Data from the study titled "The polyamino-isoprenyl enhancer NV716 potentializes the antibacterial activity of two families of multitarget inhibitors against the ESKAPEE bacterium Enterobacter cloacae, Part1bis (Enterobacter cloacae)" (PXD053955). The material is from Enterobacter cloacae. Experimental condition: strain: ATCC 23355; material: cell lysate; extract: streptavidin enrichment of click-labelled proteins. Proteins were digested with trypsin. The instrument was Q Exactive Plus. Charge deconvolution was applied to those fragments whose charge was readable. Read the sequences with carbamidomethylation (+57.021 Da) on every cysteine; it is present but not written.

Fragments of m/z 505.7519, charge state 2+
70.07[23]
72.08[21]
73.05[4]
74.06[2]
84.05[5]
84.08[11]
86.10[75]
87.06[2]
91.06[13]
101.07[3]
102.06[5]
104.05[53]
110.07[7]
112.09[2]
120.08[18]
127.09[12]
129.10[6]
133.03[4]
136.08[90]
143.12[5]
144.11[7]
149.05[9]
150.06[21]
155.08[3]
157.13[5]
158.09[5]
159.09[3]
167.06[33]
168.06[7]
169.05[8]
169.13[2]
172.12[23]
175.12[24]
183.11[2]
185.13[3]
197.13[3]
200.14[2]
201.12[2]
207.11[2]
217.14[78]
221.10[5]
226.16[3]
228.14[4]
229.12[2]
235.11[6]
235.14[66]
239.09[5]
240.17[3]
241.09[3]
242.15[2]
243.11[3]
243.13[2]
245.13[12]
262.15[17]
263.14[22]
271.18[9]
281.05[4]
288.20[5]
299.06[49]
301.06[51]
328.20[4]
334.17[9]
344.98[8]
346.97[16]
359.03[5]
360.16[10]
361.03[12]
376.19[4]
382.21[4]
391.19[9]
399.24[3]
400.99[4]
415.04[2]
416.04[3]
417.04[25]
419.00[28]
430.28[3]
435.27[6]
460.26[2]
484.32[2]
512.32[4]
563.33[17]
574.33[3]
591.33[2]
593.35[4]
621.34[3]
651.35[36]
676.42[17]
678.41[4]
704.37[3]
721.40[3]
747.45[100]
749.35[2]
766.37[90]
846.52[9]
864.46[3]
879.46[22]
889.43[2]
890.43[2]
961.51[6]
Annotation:
- y1 +R, 175.12
- y2 +S, 262.15
- y3 +E, 391.19
- y5 +FL, 651.35
- y6 +D, 766.37
- y7 +L, 879.46
- b2 +ML, 245.13
- b3 +D, 360.16
- y1-NH3, 158.09
- a2, 217.14
- int. LDF, 376.19
- imm E-H2O, 84.05
- imm L/I, 86.10
- imm E, 102.06
- imm M, 104.05
- imm R-NH3, 112.09
- imm F, 120.08
ID: MLDFLESR
Est. probability: 0.99
Other contenders: nothing close
Mods: none
Calculated mass: 1009.4903 Da
Precursor error: -1.0 ppm
Backbone bonds with an ion: 6 of 7
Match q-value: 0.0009
Observed mass: 1009.489 Da
Order not fixed by the main ion series: F4-L5